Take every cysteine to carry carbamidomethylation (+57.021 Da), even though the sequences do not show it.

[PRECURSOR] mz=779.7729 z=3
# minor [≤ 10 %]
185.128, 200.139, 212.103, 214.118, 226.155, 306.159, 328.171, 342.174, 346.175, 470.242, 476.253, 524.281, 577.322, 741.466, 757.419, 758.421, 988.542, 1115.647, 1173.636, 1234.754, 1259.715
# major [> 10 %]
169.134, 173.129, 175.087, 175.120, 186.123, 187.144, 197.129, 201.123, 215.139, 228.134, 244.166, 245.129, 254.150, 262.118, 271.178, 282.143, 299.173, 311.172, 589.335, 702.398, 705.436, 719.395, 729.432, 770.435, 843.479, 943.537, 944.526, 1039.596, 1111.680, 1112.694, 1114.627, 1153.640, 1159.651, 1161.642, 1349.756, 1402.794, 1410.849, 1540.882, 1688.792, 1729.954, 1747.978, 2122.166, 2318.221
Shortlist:
- NVQSLLSFVPVNPVNPCLVIK (fairly high, 90%)
Elemental formula: C107H177N27O29S; Theoretical neutral mass: 2336.2926 Da; Matched intensity: 29%; Bonds covered: 7 of 20; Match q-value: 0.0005; Taxon: Nematostella vectensis; Precursor neutral mass: 2336.297 Da
Matched peaks: 186.12 = a2 | 214.12 = b2 | 311.17 = int. PVN | 342.17 = b3 | 470.24 = int. PCLV | 524.28 = b5-H2O | 577.32 = y10²⁺ | 729.43 = y6 | 843.48 = y7 | 988.54 = b9 | 1039.60 = y9 | 1153.64 = y10 | 1349.76 = y12

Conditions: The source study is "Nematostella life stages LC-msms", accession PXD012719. Sample origin: Nematostella vectensis. Proteins were proteolysed with trypsin. Run on Q Exactive. Fragment peaks have been charge-reduced to 1+ wherever their charge could be determined.